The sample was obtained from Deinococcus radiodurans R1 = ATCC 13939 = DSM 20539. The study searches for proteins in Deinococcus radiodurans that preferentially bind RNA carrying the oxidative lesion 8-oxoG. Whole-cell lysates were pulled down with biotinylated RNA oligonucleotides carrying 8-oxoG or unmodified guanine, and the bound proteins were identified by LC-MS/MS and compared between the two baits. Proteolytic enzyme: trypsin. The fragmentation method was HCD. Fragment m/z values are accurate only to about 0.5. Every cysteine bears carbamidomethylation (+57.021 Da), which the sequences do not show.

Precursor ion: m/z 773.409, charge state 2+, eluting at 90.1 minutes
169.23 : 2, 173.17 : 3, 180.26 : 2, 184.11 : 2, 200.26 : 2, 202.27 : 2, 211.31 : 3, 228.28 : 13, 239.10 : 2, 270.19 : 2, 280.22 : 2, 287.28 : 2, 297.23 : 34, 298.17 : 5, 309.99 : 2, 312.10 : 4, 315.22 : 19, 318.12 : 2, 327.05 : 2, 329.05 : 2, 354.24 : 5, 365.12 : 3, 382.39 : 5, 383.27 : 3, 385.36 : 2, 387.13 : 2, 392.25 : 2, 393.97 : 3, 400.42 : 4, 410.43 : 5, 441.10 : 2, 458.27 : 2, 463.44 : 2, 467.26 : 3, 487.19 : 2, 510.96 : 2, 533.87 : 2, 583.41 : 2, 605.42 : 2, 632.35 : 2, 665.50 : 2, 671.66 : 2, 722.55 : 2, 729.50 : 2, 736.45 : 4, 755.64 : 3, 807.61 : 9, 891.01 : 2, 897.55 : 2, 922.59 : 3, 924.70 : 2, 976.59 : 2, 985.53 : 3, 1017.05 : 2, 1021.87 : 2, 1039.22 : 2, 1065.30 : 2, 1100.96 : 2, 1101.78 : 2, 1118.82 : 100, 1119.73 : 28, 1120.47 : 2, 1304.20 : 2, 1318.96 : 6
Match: INSIPVDAMFSPVR (confidence 0.99)
Chemical formula: C69H112N18O20S; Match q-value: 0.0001; Species: Deinococcus radiodurans; Precursor neutral mass: 1544.803 Da; Residues the ladder does not order: I1-N2, P5-V6, F10-R14
Identified fragments: {"y10": 1118.82, "b3-H2O": 297.23, "y10 iso1": 1119.73, "b3": 315.22, "b2": 228.28, "y7": 807.61, "y12": 1318.96, "y3-NH3": 354.24, "b4-H2O": 410.43, "y6": 736.45, "a4": 400.42, "b2-NH3": 211.31, "y8": 922.59, "a2": 200.26, "a3": 287.28, "y5": 605.42}